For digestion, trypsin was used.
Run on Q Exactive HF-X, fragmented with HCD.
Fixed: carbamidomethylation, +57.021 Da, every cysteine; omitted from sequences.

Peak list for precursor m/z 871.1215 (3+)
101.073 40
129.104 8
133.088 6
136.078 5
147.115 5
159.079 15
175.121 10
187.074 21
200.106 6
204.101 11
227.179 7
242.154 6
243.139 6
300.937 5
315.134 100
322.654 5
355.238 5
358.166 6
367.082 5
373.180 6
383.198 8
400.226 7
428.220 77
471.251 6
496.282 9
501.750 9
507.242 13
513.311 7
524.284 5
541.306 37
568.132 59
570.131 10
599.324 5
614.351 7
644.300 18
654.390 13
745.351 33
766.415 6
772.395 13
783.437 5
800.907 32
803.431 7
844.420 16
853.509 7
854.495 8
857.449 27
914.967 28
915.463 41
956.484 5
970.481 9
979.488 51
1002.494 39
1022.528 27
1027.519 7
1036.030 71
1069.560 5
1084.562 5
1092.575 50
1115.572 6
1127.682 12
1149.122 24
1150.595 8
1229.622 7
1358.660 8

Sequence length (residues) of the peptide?
24 residues.

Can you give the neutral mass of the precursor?
By the relation M = (m/z − 1.00728) × 3, M is 2610.343 Da.

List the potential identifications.
1. DAQLLLEDIGGKENISAVTHCATR: secure

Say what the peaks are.
175.121,y1
507.242,y4
644.300,y5
322.654,y5++
745.351,y6
373.180,y6++
844.420,y7
915.463,y8
1002.494,y9
501.750,y9++
1115.572,y10
1229.622,y11
1358.660,y12
772.395,y14++
800.907,y15++
857.449,y16++
914.967,y17++
979.488,y18++
1036.030,y19++
1092.575,y20++
1149.122,y21++
187.074,b2
315.134,b3
428.220,b4
541.306,b5
654.390,b6
783.437,b7
970.481,y18-H2O++
1027.519,y19-NH3++
524.284,b5-NH3
766.415,b7-NH3
159.079,a2
400.226,a4
513.311,a5
200.106,internal-AQ
227.179,internal-LL
242.154,internal-QL
243.139,internal-LE
355.238,internal-QLL
358.166,internal-LED
471.251,internal-LLED
101.073,imm Q

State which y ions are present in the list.
y1, y4, y5, y6, y7, y8, y9, y10, y11, y12, y14, y15, y16, y17, y18, y19, y20 and y21.

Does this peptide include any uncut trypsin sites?
1 missed, following K12.

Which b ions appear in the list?
b2, b3, b4, b5, b6 and b7.